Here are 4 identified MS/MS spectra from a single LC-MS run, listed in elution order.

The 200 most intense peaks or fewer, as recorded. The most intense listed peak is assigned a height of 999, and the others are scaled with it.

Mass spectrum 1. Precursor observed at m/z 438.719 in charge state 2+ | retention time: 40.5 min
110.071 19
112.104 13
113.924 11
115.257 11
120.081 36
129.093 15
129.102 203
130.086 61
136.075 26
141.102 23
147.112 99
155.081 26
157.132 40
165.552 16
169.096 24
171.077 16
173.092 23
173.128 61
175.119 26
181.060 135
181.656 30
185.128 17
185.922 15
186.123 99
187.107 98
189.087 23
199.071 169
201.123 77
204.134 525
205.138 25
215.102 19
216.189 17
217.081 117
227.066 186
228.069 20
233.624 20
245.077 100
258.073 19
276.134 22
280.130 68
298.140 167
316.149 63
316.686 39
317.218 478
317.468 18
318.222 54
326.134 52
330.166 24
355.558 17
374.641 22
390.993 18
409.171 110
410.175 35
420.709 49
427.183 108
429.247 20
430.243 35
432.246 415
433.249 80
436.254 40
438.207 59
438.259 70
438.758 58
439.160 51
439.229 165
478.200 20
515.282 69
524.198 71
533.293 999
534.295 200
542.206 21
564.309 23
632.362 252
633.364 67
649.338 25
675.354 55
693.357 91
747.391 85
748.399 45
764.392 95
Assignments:
129.102	y1-H2O
130.086	y1-NH3
147.112	y1
173.128	internal-VT-CO
186.123	y2-H2O
187.107	y2-NH3
201.123	internal-VT
204.134	y2
205.138	y2 isotope
215.102	internal-DV
217.081	a2
227.066	b2-H2O
228.069	b2-H2O isotope
245.077	b2
316.149	a3
316.686	y6++
317.218	y3
318.222	y3 isotope
326.134	b3-H2O
330.166	internal-TDL
427.183	b4-H2O
432.246	y4
433.249	y4 isotope
515.282	y5-H2O
533.293	y5
534.295	y5 isotope
542.206	b5-H2O
632.362	y6
633.364	y6 isotope
747.391	y7
748.399	y7 isotope
Rank 1: EDVTDLGK
Assignment confidence: high
Runners-up: -
Monoisotopic mass: 875.4236 Da
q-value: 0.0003
Measured neutral mass: 875.423 Da

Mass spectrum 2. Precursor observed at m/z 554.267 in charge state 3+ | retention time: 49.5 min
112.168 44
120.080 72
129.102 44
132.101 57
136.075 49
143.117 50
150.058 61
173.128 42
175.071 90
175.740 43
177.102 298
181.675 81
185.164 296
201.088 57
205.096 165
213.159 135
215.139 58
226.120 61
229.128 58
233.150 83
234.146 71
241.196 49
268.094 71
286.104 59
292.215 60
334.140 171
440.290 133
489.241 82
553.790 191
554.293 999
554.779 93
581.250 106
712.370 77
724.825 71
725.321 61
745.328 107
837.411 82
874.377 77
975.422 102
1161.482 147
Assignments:
129.102	y1-H2O
185.164	a2
213.159	b2
581.250	y10++
724.825	y13++
725.321	y13++ isotope
745.328	y6
874.377	y7
975.422	y8
1161.482	y10
Rank 1: IVSSIGETEMDSQHK
Assignment confidence: fairly high
Runners-up: -
Monoisotopic mass: 1659.7774 Da
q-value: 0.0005
Measured neutral mass: 1659.779 Da

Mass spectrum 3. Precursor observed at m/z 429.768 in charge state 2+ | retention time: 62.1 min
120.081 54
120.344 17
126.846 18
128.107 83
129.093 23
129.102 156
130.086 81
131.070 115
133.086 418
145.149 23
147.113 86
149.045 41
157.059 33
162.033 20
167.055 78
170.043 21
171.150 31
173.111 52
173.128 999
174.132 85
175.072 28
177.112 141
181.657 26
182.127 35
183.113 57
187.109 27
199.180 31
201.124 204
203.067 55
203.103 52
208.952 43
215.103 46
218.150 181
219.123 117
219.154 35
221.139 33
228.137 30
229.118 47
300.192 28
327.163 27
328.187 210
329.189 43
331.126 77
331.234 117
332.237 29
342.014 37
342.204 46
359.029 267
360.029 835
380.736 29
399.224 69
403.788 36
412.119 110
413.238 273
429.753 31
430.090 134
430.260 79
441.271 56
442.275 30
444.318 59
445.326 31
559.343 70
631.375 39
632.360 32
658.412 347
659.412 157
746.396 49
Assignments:
129.102	y1-H2O
130.086	y1-NH3
147.113	y1
173.128	a2
174.132	a2 isotope
183.113	b2-H2O
201.124	b2
218.150	y2
219.154	y2 isotope
300.192	b3
328.187	internal-VDI
329.189	internal-VDI isotope
331.234	y3
332.237	y3 isotope
342.204	internal-DII
413.238	internal-DIIA
441.271	internal-VDII
442.275	internal-VDII isotope
444.318	y4
445.326	y4 isotope
559.343	y5
658.412	y6
659.412	y6 isotope
Rank 1: TVVDIIAK
Assignment confidence: high
Runners-up: -
Monoisotopic mass: 857.5222 Da
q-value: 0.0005
Measured neutral mass: 857.521 Da

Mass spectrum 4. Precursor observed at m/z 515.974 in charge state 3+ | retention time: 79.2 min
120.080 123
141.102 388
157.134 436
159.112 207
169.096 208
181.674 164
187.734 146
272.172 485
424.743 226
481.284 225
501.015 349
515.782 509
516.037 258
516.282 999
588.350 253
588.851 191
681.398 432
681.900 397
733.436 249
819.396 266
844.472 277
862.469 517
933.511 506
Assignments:
157.134	a2
272.172	y2
424.743	y7++
481.284	y8++
588.350	y10++
588.851	y10++ isotope
681.398	y12++
681.900	y12++ isotope
Rank 1: AISVTIIPPPREPR
Assignment confidence: fairly high
Runners-up: -
Monoisotopic mass: 1544.9039 Da
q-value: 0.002
Measured neutral mass: 1544.900 Da

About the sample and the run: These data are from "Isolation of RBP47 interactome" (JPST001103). The sample comes from Arabidopsis thaliana. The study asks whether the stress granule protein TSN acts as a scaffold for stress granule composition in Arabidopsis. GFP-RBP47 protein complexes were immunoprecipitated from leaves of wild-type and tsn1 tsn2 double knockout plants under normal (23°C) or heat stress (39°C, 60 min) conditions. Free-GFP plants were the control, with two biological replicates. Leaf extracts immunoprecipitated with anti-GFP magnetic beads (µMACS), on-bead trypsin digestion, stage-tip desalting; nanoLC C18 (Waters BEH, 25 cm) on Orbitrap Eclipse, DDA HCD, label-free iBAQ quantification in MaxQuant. Sample details: material: leaf; extract: anti-GFP immunoprecipitate, on-bead tryptic digest. Digestion of the proteins employed trypsin.